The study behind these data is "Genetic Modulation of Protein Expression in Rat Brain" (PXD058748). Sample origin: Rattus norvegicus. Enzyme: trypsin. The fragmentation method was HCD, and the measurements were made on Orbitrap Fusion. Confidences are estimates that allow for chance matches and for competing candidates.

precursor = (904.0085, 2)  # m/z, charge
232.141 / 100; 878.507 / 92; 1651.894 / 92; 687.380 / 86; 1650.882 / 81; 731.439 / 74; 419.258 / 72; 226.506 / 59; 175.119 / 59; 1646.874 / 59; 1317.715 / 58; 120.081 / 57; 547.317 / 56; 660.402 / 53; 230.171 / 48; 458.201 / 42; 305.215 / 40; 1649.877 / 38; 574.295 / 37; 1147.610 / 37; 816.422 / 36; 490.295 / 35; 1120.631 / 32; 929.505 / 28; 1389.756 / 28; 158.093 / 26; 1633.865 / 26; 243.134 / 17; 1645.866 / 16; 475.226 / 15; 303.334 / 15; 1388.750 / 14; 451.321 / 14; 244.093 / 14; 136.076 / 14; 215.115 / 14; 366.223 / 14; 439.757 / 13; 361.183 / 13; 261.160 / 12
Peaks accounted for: 175.119 y1 | 232.141 y2 | 361.183 y3 | 475.226 y4 | 574.295 y5 | 687.380 y6 | 816.422 y7 | 929.505 y8 | 1147.610 y10 | 1317.715 y12 | 1388.750 y13 | 419.258 b1 | 490.295 b2 | 547.317 b3 | 660.402 b4 | 731.439 b5 | 878.507 b6 | 1120.631 b8 | 158.093 y1-NH3 | 215.115 y2-NH3 | 458.201 y4-NH3 | 243.134 int IE | 244.093 int NE | 261.160 int FI | 120.081 imm F | 305.215 tag ion
Rank 1: [TMTpro]-NAGLAFIELVNEGR (high, 99%)
PTMs: a TMTpro tag on the N-terminus
Formula: C74[13C]7H132N20[15N]2O24
Cleavages seen: 13 of 13
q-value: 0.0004
Source protein: Lipopolysaccharide-responsive and beige-like anchor protein (Lrba, A0A0G2JYR4)
Position in protein: 1895-1908
Precursor neutral mass: 1806.002 Da